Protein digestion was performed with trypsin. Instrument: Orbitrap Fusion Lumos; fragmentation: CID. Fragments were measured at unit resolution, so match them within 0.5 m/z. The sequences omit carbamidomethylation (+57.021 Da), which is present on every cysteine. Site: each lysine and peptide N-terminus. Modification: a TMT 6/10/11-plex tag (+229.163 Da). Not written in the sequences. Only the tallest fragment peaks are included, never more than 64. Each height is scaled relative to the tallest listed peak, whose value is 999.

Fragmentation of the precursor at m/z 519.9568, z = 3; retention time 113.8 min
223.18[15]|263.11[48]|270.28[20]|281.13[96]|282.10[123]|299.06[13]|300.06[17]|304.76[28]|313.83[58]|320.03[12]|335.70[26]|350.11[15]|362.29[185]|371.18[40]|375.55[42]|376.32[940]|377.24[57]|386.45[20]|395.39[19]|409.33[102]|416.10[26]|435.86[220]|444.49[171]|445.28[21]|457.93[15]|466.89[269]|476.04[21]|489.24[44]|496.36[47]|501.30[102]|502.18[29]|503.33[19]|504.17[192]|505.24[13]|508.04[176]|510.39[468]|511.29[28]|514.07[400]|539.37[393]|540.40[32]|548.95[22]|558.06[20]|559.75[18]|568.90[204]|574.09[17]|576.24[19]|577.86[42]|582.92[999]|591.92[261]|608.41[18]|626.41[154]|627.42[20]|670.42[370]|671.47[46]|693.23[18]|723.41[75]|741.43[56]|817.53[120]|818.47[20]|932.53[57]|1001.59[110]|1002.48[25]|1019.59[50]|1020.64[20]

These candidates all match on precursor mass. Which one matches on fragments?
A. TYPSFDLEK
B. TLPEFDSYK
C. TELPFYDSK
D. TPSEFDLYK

TLPEFDSYK, option B. Number of matched b and y ions: 2 for A, 13 for B, 7 for C and 5 for D.

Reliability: 99%
Interpreted peaks: 582.92 -> b8-H2O 2+ | 376.32 -> y1 | 510.39 -> b7 2+ | 514.07 -> precursor-H2O 3+ | 539.37 -> y2 | 670.42 -> b4 | 466.89 -> b6 2+ | 591.92 -> b8 2+ | 435.86 -> y5-H2O 2+ | 362.29 -> y4-H2O 2+ | 444.49 -> b2 or y5 2+ | 626.41 -> y3 | 817.53 -> b5 | 1001.59 -> b7-H2O | 501.30 -> b7-H2O 2+ | 409.33 -> b5 2+ | 723.41 -> y4-H2O | 313.83 -> y3 2+ | 377.24 -> y1 isotope | 932.53 -> b6 | 741.43 -> y4 | 1019.59 -> b7 | 671.47 -> b4 isotope | 371.18 -> y4 2+ | 540.40 -> y2 isotope | 335.70 -> b4 2+ | 1002.48 -> b7-H2O isotope | 548.95 -> y7-H2O 2+ | 818.47 -> b5 isotope | 1020.64 -> b7 isotope | 627.42 -> y3 isotope